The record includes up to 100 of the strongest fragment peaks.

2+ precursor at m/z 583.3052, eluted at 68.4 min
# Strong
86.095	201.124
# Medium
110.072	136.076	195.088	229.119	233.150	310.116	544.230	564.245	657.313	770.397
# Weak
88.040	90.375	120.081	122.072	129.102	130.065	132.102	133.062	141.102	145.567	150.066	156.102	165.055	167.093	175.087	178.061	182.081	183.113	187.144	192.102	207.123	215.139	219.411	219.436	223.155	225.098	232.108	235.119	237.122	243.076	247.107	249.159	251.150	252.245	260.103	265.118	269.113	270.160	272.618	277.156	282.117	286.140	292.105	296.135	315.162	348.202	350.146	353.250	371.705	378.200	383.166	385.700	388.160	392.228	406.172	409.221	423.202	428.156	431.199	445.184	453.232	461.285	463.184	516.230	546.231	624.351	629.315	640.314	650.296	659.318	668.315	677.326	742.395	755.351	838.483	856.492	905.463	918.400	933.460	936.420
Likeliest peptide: GHDPHLLYTL - firm, 99%
Modifications: none
Molecular formula: C54H80N14O15
Error: +2.6 ppm
Bond coverage: 7 of 9
Protein: Geranylgeranyl transferase type-2 subunit beta (RABGGTB, P53611)
Taxon: Homo sapiens
Observed mass: 1164.596 Da
Residues the ladder does not order: G1-H2, P4-H5
Labelled peaks:
  86.095 imm(L/I)
  88.040 imm(D)
  110.072 imm(H)
  132.102 y1
  136.076 imm(Y)
  167.093 a2
  195.088 b2
  207.123 int. PH-CO
  215.139 y2-H2O
  223.155 int. HL-CO
  233.150 y2
  235.119 int. PH
  237.122 int. YT-CO
  247.107 int. YT-H2O
  249.159 int. LY-CO
  251.150 int. HL
  265.118 int. YT
  272.618 b5(2+)
  277.156 int. LY
  282.117 a3
  292.105 b3-H2O
  310.116 b3
  348.202 int. PHL
  350.146 int. HDP
  378.200 y3-H2O
  385.700 b7(2+)
  461.285 int. PHLL
  516.230 a5
  544.230 b5
  624.351 int. PHLLY
  629.315 a6
  657.313 b6
  770.397 b7
  838.483 y7-H2O
  856.492 y7
  905.463 a8
  933.460 b8

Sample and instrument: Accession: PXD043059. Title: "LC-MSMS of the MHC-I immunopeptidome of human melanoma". Sample: Homo sapiens. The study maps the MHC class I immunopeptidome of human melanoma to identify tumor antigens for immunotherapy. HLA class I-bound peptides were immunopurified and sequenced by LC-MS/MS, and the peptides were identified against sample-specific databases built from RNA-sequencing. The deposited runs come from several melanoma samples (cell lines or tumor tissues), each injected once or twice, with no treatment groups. Experimental condition: extract: MHC class I immunoprecipitated peptides. Peptides analyzed as is, no protease digest. Spectra from orbitrap.